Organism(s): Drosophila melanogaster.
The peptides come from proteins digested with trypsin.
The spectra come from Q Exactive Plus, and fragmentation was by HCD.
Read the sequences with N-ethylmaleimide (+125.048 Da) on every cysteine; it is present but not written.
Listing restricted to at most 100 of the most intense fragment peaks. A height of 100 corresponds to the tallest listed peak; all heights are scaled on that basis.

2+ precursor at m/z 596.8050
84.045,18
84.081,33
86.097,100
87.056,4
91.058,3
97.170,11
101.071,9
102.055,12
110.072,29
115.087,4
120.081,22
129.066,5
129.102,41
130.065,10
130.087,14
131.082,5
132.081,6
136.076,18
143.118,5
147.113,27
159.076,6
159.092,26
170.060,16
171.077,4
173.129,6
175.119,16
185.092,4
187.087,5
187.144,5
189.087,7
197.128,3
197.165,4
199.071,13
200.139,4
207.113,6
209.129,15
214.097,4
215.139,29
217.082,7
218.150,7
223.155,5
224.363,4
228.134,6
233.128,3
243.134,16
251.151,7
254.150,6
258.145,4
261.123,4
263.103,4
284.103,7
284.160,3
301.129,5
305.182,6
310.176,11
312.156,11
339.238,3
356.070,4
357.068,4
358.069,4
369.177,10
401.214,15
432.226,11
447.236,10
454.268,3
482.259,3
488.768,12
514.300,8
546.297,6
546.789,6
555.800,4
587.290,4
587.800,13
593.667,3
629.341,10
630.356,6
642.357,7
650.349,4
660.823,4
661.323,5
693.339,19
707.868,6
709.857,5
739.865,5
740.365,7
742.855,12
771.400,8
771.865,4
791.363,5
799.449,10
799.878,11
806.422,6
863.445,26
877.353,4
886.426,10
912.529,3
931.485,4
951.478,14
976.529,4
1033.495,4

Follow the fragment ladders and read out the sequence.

The precursor at m/z 596.8050, charge 2+, has a neutral mass of 1191.595 Da.

The y-ion series, read from the C-terminus, with a start of 19.018 (water plus a proton):
y1 147.113: +128.095 = K
y2 310.176: +163.063 = Y
y3 447.236: +137.060 = H
y5 693.339: +246.103 = a gap that fits M(+15.99) + V (order open)
y6 806.422: +113.083 = L/I
y7 863.445: +57.023 = G
y8 976.529: +113.084 = L/I
Gap between the last y ion and the whole peptide (MH+): 216.07 = a gap that fits D + T, or E + S (order open)

Reading, N- to C-terminus: <216.07>LGL<246.103>HYK (unresolved stretches are given as masses). Mass does not tell L from I, so L stands for either.

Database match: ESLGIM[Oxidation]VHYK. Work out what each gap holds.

Gap 216.07 -> ES (216.075)
Gap 246.103 -> M[Oxidation]V (246.104)
Calculated mass 1191.596 Da; observed 1191.595 Da.

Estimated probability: 0.99
Fragment assignments: immonium L/I at 86.10, y1-18 at 129.10, immonium K-17 at 84.08, immonium H at 110.07, y1 at 147.11, y7 at 863.45, y5 at 693.34, immonium Y at 136.08, immonium E-18 at 84.05, y1-17 at 130.09, b2-18 at 199.07, precursor-18^2+ at 587.80, a1 at 102.06, y8^2+ at 488.77, y7^2+ at 432.23, y2 at 310.18, b3-18 at 312.16, b4-18 at 369.18, y3 at 447.24, y5-64 at 629.34, y7-64 at 799.45, b2 at 217.08, a2 at 189.09, y6 at 806.42, internal SLG at 258.15, y8 at 976.53, b5-18 at 482.26, y8-64 at 912.53
Probable co-eluting peptide: ASFDEQLPER, 2+, precursor 596.29. Ions: b2 at 159.08, y1 at 175.12, y3 at 401.21, y4 at 514.30, y5 at 642.36, y6 at 771.40, b7 at 791.36, y7 at 886.43, y8 at 1033.50